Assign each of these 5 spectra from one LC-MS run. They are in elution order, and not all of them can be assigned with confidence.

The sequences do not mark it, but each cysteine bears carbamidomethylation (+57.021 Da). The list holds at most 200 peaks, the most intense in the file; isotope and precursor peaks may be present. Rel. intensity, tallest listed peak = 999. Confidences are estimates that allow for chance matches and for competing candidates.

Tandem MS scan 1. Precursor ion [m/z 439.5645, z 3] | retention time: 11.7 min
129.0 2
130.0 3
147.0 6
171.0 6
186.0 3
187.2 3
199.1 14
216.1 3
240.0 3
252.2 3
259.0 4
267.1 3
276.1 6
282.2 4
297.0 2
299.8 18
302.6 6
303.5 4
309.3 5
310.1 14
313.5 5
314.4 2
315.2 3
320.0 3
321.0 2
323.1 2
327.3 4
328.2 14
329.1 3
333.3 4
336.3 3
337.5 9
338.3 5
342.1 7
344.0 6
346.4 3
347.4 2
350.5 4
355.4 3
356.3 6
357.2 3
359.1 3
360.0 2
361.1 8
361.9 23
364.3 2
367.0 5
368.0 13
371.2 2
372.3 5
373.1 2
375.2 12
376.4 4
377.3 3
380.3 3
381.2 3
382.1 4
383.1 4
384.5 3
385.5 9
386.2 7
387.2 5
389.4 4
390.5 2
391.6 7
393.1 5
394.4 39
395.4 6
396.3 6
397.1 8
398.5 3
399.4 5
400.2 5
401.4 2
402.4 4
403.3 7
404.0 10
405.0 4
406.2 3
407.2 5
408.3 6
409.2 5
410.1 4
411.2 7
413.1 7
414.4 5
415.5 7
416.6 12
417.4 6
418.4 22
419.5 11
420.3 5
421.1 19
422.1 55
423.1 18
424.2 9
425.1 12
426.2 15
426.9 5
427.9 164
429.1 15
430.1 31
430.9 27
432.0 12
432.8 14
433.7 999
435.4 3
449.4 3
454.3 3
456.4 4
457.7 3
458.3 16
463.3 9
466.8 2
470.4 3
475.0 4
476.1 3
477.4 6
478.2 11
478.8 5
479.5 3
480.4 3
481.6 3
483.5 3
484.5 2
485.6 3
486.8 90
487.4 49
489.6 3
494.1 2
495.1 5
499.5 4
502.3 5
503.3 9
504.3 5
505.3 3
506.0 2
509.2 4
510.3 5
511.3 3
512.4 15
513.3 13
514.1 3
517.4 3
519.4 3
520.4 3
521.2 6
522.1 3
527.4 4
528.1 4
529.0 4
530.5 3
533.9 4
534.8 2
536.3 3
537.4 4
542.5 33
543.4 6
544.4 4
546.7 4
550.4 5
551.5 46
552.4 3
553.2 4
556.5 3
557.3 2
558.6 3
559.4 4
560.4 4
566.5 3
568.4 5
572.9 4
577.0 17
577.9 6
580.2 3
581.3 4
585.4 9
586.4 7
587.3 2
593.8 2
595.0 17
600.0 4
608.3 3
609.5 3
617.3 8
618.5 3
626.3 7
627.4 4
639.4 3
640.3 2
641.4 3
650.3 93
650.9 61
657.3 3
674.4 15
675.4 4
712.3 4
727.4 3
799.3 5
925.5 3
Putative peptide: QSEGKIGNQVEK [99%]
Assignments: precursor-H2O+++ at 433.7, y9++ at 486.8, y10++ at 551.5, y7++ at 394.4, y10-H2O++ at 542.5

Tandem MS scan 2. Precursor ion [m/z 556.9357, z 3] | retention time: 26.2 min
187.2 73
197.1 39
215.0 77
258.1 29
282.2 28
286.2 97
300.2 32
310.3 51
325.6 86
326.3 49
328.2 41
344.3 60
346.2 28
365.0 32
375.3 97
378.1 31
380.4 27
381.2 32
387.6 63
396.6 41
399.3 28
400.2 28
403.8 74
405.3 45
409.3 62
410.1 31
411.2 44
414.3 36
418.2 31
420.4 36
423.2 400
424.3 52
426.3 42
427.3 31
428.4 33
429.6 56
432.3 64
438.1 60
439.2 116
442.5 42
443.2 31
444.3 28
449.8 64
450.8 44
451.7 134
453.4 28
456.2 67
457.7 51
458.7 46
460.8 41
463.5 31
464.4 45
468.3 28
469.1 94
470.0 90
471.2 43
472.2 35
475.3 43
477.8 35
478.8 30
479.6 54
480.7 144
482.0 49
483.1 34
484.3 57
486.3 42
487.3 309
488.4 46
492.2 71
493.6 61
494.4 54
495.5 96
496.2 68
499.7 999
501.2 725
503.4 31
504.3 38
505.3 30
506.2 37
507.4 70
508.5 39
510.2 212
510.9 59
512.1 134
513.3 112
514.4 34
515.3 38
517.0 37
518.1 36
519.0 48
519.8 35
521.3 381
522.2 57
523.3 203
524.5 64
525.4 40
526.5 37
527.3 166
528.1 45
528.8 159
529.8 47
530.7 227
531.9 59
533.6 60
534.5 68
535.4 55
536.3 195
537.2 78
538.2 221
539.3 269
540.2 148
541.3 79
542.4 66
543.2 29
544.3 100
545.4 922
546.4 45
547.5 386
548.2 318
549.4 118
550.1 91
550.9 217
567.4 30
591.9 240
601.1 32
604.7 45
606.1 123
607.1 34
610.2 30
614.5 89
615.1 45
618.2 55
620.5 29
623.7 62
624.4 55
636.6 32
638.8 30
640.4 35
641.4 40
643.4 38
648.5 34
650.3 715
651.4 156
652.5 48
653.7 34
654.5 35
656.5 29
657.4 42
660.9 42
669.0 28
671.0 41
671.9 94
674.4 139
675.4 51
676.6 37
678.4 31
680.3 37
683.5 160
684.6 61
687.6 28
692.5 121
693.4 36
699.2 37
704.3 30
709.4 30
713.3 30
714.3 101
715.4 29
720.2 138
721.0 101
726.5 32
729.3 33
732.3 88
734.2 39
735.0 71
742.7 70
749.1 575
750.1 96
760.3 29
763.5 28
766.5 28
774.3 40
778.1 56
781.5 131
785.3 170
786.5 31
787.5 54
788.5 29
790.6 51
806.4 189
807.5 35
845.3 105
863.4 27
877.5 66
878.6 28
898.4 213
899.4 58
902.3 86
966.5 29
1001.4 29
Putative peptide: GDGPCHPAAGVNIHPVA [99%]
Assignments: y15+++ at 499.7, b11-H2O++ at 501.2, y6 at 650.3, y15++ at 749.1, y4 at 423.2, b5 at 487.3, y12++ at 591.9, y16+++ at 538.2, precursor-H2O+++ at 550.9, b11++ at 510.2, y11++ at 523.3, y5 at 536.3, y8 at 806.4, b14-H2O++ at 683.5, y6 iso1 at 651.4, y14++ at 720.2, b10-H2O++ at 451.7, b16-H2O++ at 781.5, b14++ at 692.5, y9++ at 439.2, b9-H2O at 845.3, y3 at 286.2, y7++ at 375.3, b5-H2O at 469.1, y13++ at 671.9, b10-H2O at 902.3, y5 iso1 at 537.2, y9 at 877.5, y4 iso1 at 424.3, b5 iso1 at 488.4, y8 iso1 at 807.5, y9 iso1 at 878.6

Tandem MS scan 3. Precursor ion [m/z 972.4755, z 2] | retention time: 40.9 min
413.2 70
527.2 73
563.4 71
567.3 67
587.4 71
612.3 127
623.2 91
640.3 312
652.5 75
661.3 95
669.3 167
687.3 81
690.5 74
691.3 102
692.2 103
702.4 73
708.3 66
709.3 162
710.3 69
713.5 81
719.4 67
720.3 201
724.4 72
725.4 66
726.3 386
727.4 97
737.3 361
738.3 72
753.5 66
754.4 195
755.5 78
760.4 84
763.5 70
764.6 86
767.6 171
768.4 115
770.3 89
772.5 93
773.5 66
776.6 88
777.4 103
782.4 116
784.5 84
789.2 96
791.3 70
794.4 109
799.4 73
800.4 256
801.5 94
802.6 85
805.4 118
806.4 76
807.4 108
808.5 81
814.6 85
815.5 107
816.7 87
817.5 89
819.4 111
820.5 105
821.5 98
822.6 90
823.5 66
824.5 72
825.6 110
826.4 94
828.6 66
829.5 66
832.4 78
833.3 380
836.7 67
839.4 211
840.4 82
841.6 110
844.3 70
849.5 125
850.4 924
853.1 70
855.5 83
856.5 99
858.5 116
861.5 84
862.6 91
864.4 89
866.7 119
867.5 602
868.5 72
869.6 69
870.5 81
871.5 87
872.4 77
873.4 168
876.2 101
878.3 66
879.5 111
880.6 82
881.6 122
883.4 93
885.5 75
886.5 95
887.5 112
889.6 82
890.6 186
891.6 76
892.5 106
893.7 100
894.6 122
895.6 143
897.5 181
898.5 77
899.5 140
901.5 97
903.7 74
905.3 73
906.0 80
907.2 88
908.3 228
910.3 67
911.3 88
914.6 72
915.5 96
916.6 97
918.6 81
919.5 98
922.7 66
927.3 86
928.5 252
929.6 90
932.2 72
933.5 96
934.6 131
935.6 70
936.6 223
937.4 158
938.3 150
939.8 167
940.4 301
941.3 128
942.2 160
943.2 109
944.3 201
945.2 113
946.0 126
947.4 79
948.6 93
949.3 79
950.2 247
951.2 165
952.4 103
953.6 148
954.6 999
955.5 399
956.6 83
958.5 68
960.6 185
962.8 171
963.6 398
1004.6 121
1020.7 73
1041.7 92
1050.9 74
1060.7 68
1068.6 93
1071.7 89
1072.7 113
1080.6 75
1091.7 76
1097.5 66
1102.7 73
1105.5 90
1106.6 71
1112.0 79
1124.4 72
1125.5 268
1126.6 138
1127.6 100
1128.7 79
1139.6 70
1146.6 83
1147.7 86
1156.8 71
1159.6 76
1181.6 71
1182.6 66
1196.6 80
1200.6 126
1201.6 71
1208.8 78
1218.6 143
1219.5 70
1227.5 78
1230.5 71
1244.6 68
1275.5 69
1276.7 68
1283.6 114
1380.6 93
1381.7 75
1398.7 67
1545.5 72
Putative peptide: VVLSFDSAGQTLGSEYDR [90%]
Assignments: precursor-H2O++ at 963.6, y6 at 726.3, y8 at 940.4, y10 at 1125.5, y7 at 839.4, a7 at 720.3, y5 at 669.3, b12 at 1218.6, y10 iso1 at 1126.6, y8 iso1 at 941.3, b12-H2O at 1200.6, b10 at 1004.6, b9-H2O at 858.5, y12 at 1283.6, b8 at 819.4, y6 iso1 at 727.4, b6 at 661.3, y9 at 1068.6, b11 at 1105.5, y7 iso1 at 840.4, y11 at 1196.6, b11 iso1 at 1106.6, b12 iso1 at 1219.5, b13 at 1275.5, b13 iso1 at 1276.7, y13 at 1398.7, y6-H2O at 708.3

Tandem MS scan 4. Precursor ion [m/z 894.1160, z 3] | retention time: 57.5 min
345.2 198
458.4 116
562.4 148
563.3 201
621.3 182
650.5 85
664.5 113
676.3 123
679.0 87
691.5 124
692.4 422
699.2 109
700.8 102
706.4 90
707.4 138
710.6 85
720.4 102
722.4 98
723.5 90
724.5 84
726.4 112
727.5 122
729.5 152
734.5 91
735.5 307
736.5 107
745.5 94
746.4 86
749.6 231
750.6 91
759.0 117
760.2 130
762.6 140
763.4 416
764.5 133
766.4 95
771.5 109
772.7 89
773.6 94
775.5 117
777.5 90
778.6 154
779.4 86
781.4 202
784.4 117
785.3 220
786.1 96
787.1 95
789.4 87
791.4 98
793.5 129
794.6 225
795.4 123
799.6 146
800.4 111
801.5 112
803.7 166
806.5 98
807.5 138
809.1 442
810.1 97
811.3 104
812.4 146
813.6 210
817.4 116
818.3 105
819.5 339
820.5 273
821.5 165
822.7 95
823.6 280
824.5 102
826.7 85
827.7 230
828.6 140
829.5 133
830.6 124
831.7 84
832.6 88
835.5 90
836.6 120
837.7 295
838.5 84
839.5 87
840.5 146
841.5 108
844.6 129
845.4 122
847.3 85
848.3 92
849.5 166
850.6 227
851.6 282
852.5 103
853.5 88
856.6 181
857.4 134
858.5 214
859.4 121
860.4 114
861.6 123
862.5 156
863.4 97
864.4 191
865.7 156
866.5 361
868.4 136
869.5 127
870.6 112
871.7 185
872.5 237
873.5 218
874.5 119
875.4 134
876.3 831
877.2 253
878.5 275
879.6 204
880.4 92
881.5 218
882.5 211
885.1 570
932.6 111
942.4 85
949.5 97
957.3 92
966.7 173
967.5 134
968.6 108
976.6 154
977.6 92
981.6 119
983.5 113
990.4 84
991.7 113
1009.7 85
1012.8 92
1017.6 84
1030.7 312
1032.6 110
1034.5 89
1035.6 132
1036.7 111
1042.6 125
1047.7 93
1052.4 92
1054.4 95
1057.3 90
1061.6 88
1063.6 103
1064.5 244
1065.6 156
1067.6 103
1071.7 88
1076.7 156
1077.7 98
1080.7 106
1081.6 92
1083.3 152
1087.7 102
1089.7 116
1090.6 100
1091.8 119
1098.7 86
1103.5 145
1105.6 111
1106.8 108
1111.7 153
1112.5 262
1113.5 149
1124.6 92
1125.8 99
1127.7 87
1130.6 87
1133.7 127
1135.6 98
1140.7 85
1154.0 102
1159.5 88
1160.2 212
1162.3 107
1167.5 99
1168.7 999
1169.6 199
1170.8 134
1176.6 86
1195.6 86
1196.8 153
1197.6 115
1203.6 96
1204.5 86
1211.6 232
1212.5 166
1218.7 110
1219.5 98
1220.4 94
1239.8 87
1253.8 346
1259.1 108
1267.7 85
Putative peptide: GQAGVHAYPSGSPFLFWEQYLGLR [99%]
Assignments: b21++ at 1168.7, b16++ at 809.1, b23++ at 1253.8, y13-H2O++ at 819.5, y17++ or b19++ at 1030.7, b15++ at 735.5, y7 at 878.5, b12 at 1112.5, y8 at 1064.5, y9 at 1211.6, b9 at 881.5, y3 at 345.2, y5 or b7 at 621.3, y9 iso1 at 1212.5, y8 iso1 at 1065.6, b12 iso1 at 1113.5, b8 at 784.4, y4 at 458.4, b14++ at 679.0

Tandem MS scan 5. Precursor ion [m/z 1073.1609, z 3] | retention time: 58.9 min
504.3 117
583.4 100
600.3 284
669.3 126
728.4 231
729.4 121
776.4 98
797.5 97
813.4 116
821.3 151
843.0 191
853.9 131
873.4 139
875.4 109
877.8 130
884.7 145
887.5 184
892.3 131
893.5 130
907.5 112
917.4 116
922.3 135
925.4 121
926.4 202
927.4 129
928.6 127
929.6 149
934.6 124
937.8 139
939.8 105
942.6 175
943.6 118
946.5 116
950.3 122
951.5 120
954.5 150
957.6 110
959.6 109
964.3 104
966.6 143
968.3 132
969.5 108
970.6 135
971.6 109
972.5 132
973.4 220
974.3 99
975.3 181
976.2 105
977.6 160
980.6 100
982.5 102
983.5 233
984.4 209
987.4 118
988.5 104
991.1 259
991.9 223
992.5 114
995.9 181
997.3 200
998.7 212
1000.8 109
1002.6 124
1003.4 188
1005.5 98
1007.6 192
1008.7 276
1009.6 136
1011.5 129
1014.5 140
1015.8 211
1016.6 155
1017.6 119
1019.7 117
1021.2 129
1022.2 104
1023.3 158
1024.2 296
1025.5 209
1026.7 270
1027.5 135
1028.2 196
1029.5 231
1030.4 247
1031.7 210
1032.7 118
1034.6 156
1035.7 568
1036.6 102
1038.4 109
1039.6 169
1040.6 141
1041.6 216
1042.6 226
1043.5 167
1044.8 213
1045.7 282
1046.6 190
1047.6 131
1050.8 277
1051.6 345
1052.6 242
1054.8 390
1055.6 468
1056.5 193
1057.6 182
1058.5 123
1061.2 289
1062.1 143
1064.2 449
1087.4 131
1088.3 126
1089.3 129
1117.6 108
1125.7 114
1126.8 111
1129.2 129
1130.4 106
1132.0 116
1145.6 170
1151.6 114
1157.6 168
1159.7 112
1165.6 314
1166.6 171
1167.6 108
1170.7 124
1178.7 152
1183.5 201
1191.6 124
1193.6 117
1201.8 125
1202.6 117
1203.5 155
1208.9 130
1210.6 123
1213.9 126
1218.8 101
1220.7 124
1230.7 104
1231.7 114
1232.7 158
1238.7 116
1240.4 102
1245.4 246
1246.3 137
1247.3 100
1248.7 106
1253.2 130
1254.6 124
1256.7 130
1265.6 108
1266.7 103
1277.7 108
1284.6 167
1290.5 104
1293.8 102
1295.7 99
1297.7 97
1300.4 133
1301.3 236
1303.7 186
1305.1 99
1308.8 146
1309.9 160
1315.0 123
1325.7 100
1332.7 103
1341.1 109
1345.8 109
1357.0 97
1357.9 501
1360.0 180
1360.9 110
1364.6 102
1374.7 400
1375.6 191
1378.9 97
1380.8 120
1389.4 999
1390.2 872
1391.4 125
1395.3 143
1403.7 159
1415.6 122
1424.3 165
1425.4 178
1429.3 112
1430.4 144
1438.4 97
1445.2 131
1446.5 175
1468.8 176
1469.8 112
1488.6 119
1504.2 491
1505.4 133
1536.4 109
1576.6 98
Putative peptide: no reliable match

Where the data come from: Sample conditions: run type: standard; material: synthetic tryptic peptide pool. Instrument = Orbitrap Fusion ETD; fragmentation = CID. Fragment m/z values are accurate only to about 0.5. The sample consists of synthetic peptides.